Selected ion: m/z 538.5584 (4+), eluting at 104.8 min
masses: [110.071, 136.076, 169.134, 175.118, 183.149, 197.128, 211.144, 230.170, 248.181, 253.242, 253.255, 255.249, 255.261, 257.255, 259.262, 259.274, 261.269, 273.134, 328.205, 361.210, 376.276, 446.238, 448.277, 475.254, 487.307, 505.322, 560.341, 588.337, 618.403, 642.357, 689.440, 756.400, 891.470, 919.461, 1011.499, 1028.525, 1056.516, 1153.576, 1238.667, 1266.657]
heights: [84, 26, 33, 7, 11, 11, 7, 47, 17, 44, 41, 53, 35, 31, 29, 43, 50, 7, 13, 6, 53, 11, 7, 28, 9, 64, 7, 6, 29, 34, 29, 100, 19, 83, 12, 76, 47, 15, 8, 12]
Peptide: [+229.1629]-FGAHNYHPLPVALEK[+229.1629]
Certainty: 99%
Modifications: a TMT 6/10/11-plex tag on the N-terminus and a TMT 6/10/11-plex tag on K15; Molecular formula: C96[13C]8H157N23[15N]2O24; Monoisotopic mass: 2150.2042 Da; Error: +0.1 ppm; Matched intensity: 64%; Bond coverage: 10 of 14; Order not shown by the fragments: F1-H4, P10-V11
Ion assignments: imm(H) at 110.071, imm(Y) at 136.076, PV-28 internal at 169.134, PL-28 internal at 183.149, PV internal at 197.128, PL internal at 211.144, tag ion at 230.170, y1 at 376.276, y2-18 at 487.307, y2 at 505.322, y3 at 618.403, b4 at 642.357, y4 at 689.440, b5 at 756.400, a6 at 891.470, b6 at 919.461, a7 at 1028.525, b7 at 1056.516, b8 at 1153.576, a9 at 1238.667, b9 at 1266.657

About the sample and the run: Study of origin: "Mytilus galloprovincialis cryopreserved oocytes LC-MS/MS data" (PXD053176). In terms of species, the sample is from Mytilus galloprovincialis. Conditions of this sample: material: oocytes; multiplexed conditions: seawater control, DMSO 1.5 M, ethylene glycol 1.5 M, each cryoprotectant with flash freezing or monitored slow freezing; fraction: 6. enzyme=trypsin. Measurements were performed with LTQ Orbitrap Elite as the instrument.